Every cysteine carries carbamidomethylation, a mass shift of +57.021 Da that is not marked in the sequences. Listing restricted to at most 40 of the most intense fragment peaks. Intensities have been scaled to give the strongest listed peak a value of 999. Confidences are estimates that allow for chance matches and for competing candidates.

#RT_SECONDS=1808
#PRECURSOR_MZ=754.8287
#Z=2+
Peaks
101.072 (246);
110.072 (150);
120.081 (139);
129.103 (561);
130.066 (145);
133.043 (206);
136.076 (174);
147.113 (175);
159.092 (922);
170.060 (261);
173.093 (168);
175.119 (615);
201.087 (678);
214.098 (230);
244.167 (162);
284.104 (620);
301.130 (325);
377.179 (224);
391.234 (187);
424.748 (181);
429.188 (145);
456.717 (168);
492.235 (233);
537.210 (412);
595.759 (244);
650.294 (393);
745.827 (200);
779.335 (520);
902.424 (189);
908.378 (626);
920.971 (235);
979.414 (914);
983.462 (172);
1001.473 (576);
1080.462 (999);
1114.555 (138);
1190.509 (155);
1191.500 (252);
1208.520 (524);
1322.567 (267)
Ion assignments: 175.119 is y1 +R | 377.179 is y3 +SD | 537.210 is y4 +C | 650.294 is y5 +L | 779.335 is y6 +E | 908.378 is y7 +E | 979.414 is y8 +A | 1080.462 is y9 +T | 1208.520 is y10 +Q | 1322.567 is y11 +N | 301.130 is b2 +WN | 429.188 is b3 +Q | 1190.509 is y10-18 | 1191.500 is y10-17 | 595.759 is y10-18^2+ | 284.104 is b2-17 | 745.827 is precursor-18^2+ | 173.093 is int. TA | 201.087 is int. AE | 101.072 is imm(Q) | 133.043 is imm(C(cam)) | 159.092 is imm(W)
Suggested sequence: WNQTAEELCSDR
Estimated confidence: 0.99
PTMs: only the fixed ones
Elemental formula: C61H93N19O24S
Calculated monoisotopic mass: 1507.6362 Da
Share of listed intensity explained: 70%
Bond coverage: 10 of 11
Source protein: Uncharacterized protein LOC116300603 (LOC116300603, A0A6P8ICM1)
Location: 118-129
Observed mass: 1507.643 Da
Peptide ends: one end was not made by the enzyme
Residues the ladder does not order: S10-D11

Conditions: The biological material was derived from Actinia fragacea. Conditions of this sample: extract: SDT buffer protein extract, trypsin digest. Enzyme: trypsin. Run on Q Exactive HF, fragmented with HCD.